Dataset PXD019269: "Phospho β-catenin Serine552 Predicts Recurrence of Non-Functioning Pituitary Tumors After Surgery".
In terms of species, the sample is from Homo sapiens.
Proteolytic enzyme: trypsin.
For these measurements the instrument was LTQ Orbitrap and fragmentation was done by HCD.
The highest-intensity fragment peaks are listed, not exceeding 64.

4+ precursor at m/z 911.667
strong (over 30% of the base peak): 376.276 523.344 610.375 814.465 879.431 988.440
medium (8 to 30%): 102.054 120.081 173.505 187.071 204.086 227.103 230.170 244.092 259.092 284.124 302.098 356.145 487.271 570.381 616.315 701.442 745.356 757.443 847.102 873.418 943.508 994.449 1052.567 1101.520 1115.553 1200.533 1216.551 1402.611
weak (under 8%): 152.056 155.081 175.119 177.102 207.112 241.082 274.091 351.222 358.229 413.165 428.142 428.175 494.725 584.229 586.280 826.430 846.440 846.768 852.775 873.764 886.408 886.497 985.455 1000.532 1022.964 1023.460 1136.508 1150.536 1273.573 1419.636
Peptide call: QEEEQDLDGEK(+229.16)GPSSEGPEEEDGEGFSFK(+229.16)
Match confidence: very likely, 90%
Mods: a TMT 6/10/11-plex tag on K11 and a TMT 6/10/11-plex tag on K29 | Molecular formula: C148[13C]8H233N35[15N]2O63 | Theoretical neutral mass: 3642.6375 Da | Matched intensity: 56% | Cleavages seen: 12 of 28 | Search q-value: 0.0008 | Protein: Matrix-remodeling-associated protein 7 (MXRA7, P84157) | Location: 114-142 | Species: Homo sapiens | Precursor neutral mass: 3642.639 Da | Order taken from the database: Q1-S14, S15-E16, P18-E20
Peak identities:
- 102.054: E immonium
- 120.081: F immonium
- 155.081: int GP
- 187.071: int GE
- 227.103: int PE
- 230.170: cleaved tag
- 241.082: b2-NH3
- 244.092: int QD
- 259.092: int EE
- 284.124: int EGP
- 302.098: int DGE
- 356.145: int PEE
- 376.276: y1
- 413.165: int EGPE
- 523.344: y2
- 610.375: y3
- 757.443: y4
- 814.465: y5
- 886.408: b14 2+
- 943.508: y6
- 994.449: b16 2+
- 1000.532: y7
- 1022.964: b17 2+
- 1023.460: b17 2+ M+1
- 1115.553: y8
- 1200.533: b20 2+